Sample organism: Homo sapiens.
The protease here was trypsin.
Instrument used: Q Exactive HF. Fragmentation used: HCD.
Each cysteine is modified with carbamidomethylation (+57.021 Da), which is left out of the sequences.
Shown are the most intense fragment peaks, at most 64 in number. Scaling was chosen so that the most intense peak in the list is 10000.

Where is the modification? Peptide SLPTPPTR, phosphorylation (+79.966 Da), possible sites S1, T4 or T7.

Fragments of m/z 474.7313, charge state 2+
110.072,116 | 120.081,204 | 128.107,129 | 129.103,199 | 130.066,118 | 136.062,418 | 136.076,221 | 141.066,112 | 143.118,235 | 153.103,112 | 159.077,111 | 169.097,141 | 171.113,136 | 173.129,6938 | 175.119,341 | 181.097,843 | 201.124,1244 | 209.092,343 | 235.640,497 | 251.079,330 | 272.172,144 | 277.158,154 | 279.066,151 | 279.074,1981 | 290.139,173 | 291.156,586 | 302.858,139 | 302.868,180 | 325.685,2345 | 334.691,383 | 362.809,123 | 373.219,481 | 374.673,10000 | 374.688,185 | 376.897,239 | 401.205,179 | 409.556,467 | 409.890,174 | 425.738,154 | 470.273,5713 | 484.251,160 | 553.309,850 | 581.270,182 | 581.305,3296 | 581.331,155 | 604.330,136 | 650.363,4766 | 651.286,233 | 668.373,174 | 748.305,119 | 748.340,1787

Take b2 at 201.124, y6^2 at 374.673 and y6 at 748.340: this evidence fits T4 and not S1. Placement on T4 fits y4^2 at 235.640, y3 at 373.219 and y4 at 470.273; placement on T7 does not. Answer: T4 (SLPT(+79.97)PPTR).

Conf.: very high
Assignments: a2 at 173.129, y1 at 175.119, b2 at 201.124, y4^2 at 235.640, int. PT(+79.97)-28 at 251.079, y5-98^2 at 277.158, int. PT(+79.97) at 279.074, y6-98^2 at 325.685, y3 at 373.219, y6^2 at 374.673, precursor-98^2 at 425.738, y4 at 470.273, y5-98 at 553.309, y6-98 at 650.363, y5 at 651.286, y6 at 748.340